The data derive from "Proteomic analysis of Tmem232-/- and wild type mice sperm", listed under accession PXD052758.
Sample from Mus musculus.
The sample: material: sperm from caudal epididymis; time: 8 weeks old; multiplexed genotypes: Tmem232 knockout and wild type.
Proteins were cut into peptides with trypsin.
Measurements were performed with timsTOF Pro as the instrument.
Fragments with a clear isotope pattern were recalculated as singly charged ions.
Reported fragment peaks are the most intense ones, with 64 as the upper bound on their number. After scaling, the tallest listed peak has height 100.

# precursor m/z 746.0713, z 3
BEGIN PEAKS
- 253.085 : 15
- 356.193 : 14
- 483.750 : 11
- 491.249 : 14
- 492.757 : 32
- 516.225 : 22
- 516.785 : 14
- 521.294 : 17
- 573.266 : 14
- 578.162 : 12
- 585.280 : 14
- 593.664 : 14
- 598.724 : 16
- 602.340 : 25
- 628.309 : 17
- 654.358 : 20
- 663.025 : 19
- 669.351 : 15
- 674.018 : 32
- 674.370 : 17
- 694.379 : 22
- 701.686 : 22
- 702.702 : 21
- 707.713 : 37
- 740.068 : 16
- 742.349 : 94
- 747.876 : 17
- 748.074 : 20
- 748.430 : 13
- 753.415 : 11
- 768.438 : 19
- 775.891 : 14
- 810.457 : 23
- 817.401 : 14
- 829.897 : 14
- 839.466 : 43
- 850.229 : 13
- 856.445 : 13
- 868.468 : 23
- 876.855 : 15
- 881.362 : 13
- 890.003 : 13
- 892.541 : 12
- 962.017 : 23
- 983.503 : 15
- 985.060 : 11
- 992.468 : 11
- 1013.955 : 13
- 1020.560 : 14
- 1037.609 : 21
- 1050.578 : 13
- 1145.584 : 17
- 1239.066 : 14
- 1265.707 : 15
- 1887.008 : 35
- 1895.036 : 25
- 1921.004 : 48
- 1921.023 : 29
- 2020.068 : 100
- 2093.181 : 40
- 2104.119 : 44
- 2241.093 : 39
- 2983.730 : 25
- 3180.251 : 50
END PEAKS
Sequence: HDYVLNIQVKPKPTASEVTP (confidence 0.90)
Formula: C101H162N26O31; Theoretical neutral mass: 2235.1899 Da; Share of listed intensity explained: 26%; Cleavages seen: 6 of 19; Stretches of unproven order: H1-L5, I7-Q8, V9-P11, K12-E17, T19-P20
Peak labels:
BEGIN PEAKS
- 253.085 : 15 none
- 356.193 : 14 int(NIQ)
- 483.750 : 11 none
- 491.249 : 14 int(DYVL)
- 492.757 : 32 none
- 516.225 : 22 none
- 516.785 : 14 none
- 521.294 : 17 none
- 573.266 : 14 none
- 578.162 : 12 none
- 585.280 : 14 y6-H2O
- 593.664 : 14 none
- 598.724 : 16 none
- 602.340 : 25 none
- 628.309 : 17 b5
- 654.358 : 20 b11++
- 663.025 : 19 none
- 669.351 : 15 none
- 674.018 : 32 none
- 674.370 : 17 none
- 694.379 : 22 none
- 701.686 : 22 none
- 702.702 : 21 none
- 707.713 : 37 none
- 740.068 : 16 precursor-H2O+++
- 742.349 : 94 b6
- 747.876 : 17 none
- 748.074 : 20 none
- 748.430 : 13 none
- 753.415 : 11 none
- 768.438 : 19 none
- 775.891 : 14 none
- 810.457 : 23 none
- 817.401 : 14 none
- 829.897 : 14 none
- 839.466 : 43 none
- 850.229 : 13 none
- 856.445 : 13 none
- 868.468 : 23 none
- 876.855 : 15 none
- 881.362 : 13 none
- 890.003 : 13 none
- 892.541 : 12 none
- 962.017 : 23 none
- 983.503 : 15 b8
- 985.060 : 11 none
- 992.468 : 11 none
- 1013.955 : 13 none
- 1020.560 : 14 none
- 1037.609 : 21 none
- 1050.578 : 13 none
- 1145.584 : 17 none
- 1239.066 : 14 none
- 1265.707 : 15 none
- 1887.008 : 35 none
- 1895.036 : 25 none
- 1921.004 : 48 none
- 1921.023 : 29 b17
- 2020.068 : 100 b18
- 2093.181 : 40 none
- 2104.119 : 44 b19-NH3
- 2241.093 : 39 none
- 2983.730 : 25 none
- 3180.251 : 50 none
END PEAKS